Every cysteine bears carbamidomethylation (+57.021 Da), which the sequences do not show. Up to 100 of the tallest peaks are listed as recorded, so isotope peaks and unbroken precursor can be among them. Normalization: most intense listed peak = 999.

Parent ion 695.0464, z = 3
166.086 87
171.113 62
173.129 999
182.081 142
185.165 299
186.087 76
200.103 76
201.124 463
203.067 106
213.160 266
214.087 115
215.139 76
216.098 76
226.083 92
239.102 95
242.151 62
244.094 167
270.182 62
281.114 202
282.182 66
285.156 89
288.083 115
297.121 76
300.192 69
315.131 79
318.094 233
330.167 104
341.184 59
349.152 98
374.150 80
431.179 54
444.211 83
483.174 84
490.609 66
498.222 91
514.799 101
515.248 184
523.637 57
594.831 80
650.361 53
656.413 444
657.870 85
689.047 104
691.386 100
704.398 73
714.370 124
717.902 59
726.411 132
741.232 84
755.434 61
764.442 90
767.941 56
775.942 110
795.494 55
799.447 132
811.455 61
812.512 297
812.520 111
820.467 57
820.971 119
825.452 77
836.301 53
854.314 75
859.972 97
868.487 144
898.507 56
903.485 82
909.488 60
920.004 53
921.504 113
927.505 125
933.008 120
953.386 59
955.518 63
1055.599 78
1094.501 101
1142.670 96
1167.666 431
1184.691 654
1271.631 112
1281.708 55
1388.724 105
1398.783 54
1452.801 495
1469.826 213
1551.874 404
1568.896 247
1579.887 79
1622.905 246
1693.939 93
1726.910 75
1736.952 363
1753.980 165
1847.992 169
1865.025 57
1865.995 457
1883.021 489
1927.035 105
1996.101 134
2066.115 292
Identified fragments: y6 656.413; y7 812.512; y10 1184.691; y11^2+ 650.361; y12 1398.783; y13 1469.826; y14 1568.896; y15^2+ 820.467; y16 1753.980; y17 1883.021; y18 1996.101; b2 201.124; b3 330.167; b4 444.211; b5 515.248; b12 1271.631; b13^2+ 714.370; y7-NH3 795.494; y10-NH3 1167.666; y11-H2O 1281.708; y12-NH3^2+ 691.386; y13-NH3 1452.801; y13-H2O^2+ 726.411; y14-NH3 1551.874; y14-H2O^2+ 775.942; y15-NH3 1622.905; y16-NH3 1736.952; y16-H2O^2+ 868.487; y17-NH3 1865.995; y17-H2O^2+ 933.008; b5-NH3 498.222; a2 173.129; precursor-H2O^3+ 689.047; internal AV 171.113; internal NA 186.087; internal EN-CO 216.098; internal EN-H2O 226.083; internal AVA 242.151; internal EN 244.094; internal VAV 270.182; internal NAV 285.156; internal ENA-H2O 297.121; internal ENA 315.131
Best hit: SLENAVAVDTRDRPILASR
Match confidence: 0.99
Modified residues: none | Precursor error: -0.4 ppm | Bond coverage: 11 of 18 | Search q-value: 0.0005 | Protein match: SAM50-like protein gop-3 (gop-3, P46576) | Measured neutral mass: 2082.117 Da | Peptide ends: one end was not made by the enzyme | Residues whose order the peaks leave open: T10-D12, P14-R19

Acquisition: Sample species: Caenorhabditis elegans. Recorded for this sample: strain: syp-4::ha(ie29); gfp::cosa-1(meIs8); genotype: HA-tagged SYP-4, GFP-tagged COSA-1; material: meiotic nuclei from germline; time: young adult (48 hours after L1); medium: peptone-enriched nematode growth medium with E. coli OP50; treatment: bait: anti-HA antibody (SYP-4::HA); extract: anti-HA immunoprecipitation, in-gel digestion. Enzyme used for proteolysis: chymotrypsin.